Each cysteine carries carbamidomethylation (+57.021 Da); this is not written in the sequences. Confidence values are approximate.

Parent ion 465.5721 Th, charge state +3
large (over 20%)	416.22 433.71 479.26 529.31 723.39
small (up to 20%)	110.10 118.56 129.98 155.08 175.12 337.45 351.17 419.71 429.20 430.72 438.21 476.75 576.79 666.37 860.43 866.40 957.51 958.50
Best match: DKGHPHGHLPGSR
Reliability: secure
Competing matches: nothing close
Elemental formula: C59H91N23O17
Neutral mass: 1393.694 Da
Stretches of unproven order: D1-H4, P10-S12
Fragment matches: {"y1": 175.12, "y4": 416.22, "y5": 529.31, "y6": 666.37, "y7": 723.39, "y8^2": 430.72, "y9": 957.51, "y9^2": 479.26, "b4": 438.21, "b8": 866.40, "b8^2": 433.71, "int. PG": 155.08, "int. GHPH": 429.20, "y9+i": 958.50}

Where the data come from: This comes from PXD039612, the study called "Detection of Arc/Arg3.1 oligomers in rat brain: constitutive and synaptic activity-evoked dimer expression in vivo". Taxon: Rattus norvegicus. The peptides result from digestion with trypsin. Peptides were fragmented with HCD and the spectra were recorded on Orbitrap Exploris 480.